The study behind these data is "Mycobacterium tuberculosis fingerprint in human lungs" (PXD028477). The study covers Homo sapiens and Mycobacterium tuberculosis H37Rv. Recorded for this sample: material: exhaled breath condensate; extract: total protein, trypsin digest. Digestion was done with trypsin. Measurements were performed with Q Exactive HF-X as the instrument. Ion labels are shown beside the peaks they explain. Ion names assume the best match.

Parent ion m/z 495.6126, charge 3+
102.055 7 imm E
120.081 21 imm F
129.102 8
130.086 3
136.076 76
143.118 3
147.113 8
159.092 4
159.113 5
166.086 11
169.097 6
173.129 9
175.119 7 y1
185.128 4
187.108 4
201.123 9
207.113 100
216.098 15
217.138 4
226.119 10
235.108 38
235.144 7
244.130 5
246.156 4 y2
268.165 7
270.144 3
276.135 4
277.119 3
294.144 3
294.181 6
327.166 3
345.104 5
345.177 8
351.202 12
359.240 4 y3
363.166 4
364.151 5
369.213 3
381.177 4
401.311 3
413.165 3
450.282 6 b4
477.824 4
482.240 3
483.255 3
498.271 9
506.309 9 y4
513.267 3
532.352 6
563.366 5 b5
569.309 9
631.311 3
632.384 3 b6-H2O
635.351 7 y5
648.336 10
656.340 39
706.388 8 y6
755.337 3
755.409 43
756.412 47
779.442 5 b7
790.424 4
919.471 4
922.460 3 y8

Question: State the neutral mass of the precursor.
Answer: Subtract 1.00728 from the m/z and multiply the result by 3: 1483.816 Da.

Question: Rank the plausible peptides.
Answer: RPPVLSEAEFLAR - secure, 99%
Probably co-isolated: AYVSAFGFK/2 at m/z 495.26, with y1 147.113, b2 235.108, y2 294.181, y3 351.202, y4 498.271, y5 569.309, y6 656.340, y7 755.409